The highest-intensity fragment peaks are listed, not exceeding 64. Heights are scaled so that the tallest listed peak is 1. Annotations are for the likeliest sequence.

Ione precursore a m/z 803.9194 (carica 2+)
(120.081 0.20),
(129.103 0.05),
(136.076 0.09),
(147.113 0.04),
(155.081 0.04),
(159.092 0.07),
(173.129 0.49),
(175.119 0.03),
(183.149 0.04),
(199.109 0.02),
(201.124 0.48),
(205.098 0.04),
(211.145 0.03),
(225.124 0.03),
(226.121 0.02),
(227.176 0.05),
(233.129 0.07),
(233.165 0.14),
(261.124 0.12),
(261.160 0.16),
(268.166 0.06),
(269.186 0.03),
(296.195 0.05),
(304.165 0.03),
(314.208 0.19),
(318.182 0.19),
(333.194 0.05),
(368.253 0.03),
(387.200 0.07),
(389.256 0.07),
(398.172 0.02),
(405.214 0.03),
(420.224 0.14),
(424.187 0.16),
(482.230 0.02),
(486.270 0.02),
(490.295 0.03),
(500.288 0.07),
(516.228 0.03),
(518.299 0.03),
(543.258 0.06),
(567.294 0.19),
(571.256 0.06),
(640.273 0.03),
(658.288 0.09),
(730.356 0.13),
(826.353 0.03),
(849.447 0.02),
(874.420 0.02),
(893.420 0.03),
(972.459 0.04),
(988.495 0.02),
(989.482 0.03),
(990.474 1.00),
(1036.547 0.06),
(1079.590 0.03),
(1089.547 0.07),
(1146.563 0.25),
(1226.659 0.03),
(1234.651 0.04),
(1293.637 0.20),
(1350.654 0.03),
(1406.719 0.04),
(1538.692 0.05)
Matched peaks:
147.113 y1
333.194 y2
420.224 y3
567.294 y4
730.356 y5
893.420 y6
990.474 y7
1089.547 y8
1146.563 y9
1293.637 y10
1406.719 y11
201.124 b2
314.208 b3
518.299 b5
129.103 y1-H2O
972.459 y7-H2O
296.195 b3-H2O
500.288 b5-H2O
173.129 a2
205.098 int(FG)
227.176 int(IL)
233.129 int(PY-CO)
233.165 int(LF-CO)
261.124 int(PY)
261.160 int(LF)
304.165 int(FGV)
318.182 int(LFG)
398.172 int(YFS)
424.187 int(PYY)
571.256 int(PYYF)
658.288 int(PYYFS)
120.081 immonium F
136.076 immonium Y
159.092 immonium W
Peptide matches:
#1 SILFGVPYYFSWK (0.99)
Modified residues: none | Chemical formula: C83H111N15O18 | Precursor error: +0.7 ppm | Intensity explained: 83% | Bonds covered: 11 of 12 | From protein: sphingolipid C(9)-methyltransferase (SMACR_02133, A0A8S8ZW78) | Residues: 66-78 | Observed mass: 1605.824 Da | Residues whose order the peaks leave open: S1-I2

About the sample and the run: The sample was sourced from Sordaria macrospora. Experimental condition: material: mycelium; medium: biomalt maize medium (BMM), liquid; time: 3 days growth; extract: anti-TagRFP-T pulldown, in-gel tryptic digest. Digestion of the proteins employed trypsin. Measurements were performed with Q Exactive HF as the instrument. Peaks come from MaxQuant's processed lists, in which most multiply charged fragments are given as 1+.